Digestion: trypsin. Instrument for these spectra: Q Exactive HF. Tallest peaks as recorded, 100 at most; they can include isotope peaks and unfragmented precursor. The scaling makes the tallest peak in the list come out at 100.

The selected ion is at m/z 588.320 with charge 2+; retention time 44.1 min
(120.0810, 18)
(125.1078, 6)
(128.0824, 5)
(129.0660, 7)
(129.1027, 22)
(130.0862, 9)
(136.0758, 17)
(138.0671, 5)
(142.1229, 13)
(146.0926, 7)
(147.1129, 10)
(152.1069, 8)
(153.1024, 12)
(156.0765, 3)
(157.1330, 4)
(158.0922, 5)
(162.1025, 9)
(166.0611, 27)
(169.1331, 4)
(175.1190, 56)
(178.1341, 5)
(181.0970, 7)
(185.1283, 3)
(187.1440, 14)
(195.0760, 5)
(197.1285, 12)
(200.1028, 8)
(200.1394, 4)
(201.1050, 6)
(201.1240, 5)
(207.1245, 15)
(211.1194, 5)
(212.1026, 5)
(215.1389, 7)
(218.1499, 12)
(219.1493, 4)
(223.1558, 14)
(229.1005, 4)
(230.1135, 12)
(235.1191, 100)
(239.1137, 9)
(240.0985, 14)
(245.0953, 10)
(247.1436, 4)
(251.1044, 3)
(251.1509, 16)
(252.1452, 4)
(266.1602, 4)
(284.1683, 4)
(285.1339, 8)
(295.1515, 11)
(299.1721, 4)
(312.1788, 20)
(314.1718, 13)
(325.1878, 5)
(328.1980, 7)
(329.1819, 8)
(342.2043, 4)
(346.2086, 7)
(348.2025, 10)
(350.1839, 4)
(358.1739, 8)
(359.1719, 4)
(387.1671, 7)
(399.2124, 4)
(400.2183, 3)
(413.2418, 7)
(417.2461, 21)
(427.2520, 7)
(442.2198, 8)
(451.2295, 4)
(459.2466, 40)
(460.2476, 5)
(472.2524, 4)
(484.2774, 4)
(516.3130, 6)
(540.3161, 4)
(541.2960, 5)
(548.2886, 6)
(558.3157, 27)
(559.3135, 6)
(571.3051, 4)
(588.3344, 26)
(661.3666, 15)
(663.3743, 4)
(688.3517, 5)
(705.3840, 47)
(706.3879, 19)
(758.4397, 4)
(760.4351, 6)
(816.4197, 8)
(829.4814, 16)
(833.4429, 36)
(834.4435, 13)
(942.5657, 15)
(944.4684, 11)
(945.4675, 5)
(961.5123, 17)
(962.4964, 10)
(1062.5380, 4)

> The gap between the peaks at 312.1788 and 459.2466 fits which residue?
The spacing of 147.0678 matches phenylalanine (F), whose residue mass is 147.0684.

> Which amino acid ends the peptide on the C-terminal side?
R (arginine).

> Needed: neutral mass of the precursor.
Evaluating 2 × (m/z − 1.00728) gives 1174.625 Da.

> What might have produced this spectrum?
{"LTQQFVFHR": "99%"}

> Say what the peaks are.
y1 at 175.1190 | y5 at 705.3840 | y3 at 459.2466 | y6 at 833.4429 | y4 at 558.3157 | y2 at 312.1788 | y5 iso1 at 706.3879 | F immonium at 120.0810 | a2 at 187.1440 | y6 iso1 at 834.4435 | b2-H2O at 197.1285 | y2-NH3 at 295.1515 | y7-NH3 at 944.4684 | y6-NH3 at 816.4197 | internal-TQQ at 358.1739 | y3-NH3 at 442.2198 | b2 at 215.1389 | b3-H2O at 325.1878 | y5-NH3 at 688.3517 | y7-NH3 iso1 at 945.4675 | y1-NH3 at 158.0922 | y3 iso1 at 460.2476
Probable second peptide in the scan: PHLAELVAQAK [z=2] - y1 at 147.1129 | y2 at 218.1499 | b2 at 235.1191 | y3 at 346.2086 | b3 at 348.2025 | y4 at 417.2461 | y5 at 516.3130 | b6 at 661.3666 | y7 at 758.4397 | b7 at 760.4351 | y8 at 829.4814 | y9 at 942.5657